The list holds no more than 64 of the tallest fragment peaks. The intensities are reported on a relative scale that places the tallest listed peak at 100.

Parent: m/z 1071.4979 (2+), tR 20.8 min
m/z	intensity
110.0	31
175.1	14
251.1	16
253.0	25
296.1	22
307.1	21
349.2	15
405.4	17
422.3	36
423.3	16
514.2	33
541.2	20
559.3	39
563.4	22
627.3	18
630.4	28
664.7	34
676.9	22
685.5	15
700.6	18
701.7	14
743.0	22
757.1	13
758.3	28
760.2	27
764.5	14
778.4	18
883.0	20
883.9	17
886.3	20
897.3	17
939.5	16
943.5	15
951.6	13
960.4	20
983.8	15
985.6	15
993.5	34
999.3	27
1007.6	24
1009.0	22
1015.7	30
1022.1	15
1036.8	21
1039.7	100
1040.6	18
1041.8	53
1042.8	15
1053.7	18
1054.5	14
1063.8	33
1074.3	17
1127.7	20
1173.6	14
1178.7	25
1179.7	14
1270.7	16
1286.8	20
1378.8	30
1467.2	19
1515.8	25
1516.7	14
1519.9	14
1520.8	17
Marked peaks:
559.3,y4
422.3,y3
514.2,b5
110.0,Imm-H
1378.8,y12
1015.7,y9
630.4,y5
1178.7,y10
1515.8,y13
296.1,b3
307.1,y2
1127.7,b10
700.6,b13^2
627.3,b6
349.2,b4-H2O
1179.7,y10 iso1
764.5,b7
1516.7,y13 iso1
757.1,b14^2
Top candidate: TGHAM[Oxidation]LHSLYGQSLAHDC[Carbamidomethyl]K
P(correct): 99%
Close rivals: nothing close
PTMs: oxidation on M5 and carbamidomethylation on C18
Elemental formula: C90H140N28O29S2
Calculated mass: 2140.9782 Da
Error: +1.4 ppm
Backbone bonds with an ion: 11 of 18
Protein: Succinate dehydrogenase [ubiquinone] flavoprotein subunit, mitochondrial (TGME49_215590, A0A125YI83)
Location: 208-226
Taxon: Toxoplasma gondii
Precursor neutral mass: 2140.981 Da

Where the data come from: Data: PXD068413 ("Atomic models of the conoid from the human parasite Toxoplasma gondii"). Biological source: Toxoplasma gondii. The peptides come from proteins digested with trypsin. Data acquired on Orbitrap Eclipse. Fragment tolerance: 0.5 m/z.